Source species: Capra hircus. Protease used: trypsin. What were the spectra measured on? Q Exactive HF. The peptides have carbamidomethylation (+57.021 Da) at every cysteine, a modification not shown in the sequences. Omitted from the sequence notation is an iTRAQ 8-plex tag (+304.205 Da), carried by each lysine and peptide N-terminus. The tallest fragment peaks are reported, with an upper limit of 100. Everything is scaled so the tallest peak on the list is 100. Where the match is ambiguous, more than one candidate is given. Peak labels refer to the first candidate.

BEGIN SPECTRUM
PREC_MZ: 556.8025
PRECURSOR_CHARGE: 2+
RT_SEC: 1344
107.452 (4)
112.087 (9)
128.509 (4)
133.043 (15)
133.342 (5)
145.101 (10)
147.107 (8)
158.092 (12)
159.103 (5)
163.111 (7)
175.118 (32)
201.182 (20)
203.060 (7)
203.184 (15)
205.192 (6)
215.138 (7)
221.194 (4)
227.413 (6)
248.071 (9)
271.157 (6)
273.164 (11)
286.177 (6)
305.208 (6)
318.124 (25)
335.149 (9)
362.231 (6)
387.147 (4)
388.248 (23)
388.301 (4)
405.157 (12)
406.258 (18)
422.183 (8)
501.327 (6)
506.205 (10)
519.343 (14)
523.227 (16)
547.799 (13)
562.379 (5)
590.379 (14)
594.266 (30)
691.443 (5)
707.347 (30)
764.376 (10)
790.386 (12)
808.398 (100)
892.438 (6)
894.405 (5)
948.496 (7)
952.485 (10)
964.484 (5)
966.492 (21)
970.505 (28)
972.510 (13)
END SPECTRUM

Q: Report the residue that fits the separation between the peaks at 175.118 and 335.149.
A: The match is cysteine (C) with carbamidomethylation: gap 160.031, residue mass 160.031.

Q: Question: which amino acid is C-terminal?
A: The residue is arginine (R).

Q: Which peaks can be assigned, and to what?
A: 175.118 [y1 +R] | 335.149 [y2 +C] | 422.183 [y3 +S] | 523.227 [y4 +T] | 594.266 [y5 +A] | 707.347 [y6 +L] | 406.258 [b1 +T] | 519.343 [b2 +L] | 590.379 [b3 +A] | 158.092 [y1-NH3] | 318.124 [y2-NH3] | 405.157 [y3-NH3] | 506.205 [y4-NH3] | 501.327 [b2-H2O] | 562.379 [a3] | 547.799 [p-H2O^2] | 286.177 [int LAT] | 112.087 [R-NH3 immonium] | 133.043 [C(cam) immonium]

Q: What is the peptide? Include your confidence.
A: TLATSCR
Conf.: 0.99

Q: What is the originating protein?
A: phosphatidylinositol-3,4,5-trisphosphate 5-phosphatase (A0A8C2P165), residues 278 to 284; it is shared, with other genes numbering 2.

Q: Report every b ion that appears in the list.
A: b1, b2 and b3.

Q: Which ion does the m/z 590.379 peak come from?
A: That's b3 at m/z 590.379, in other words the first 3 residues (TLA), charge 1+.

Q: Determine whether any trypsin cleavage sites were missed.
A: No missed sites.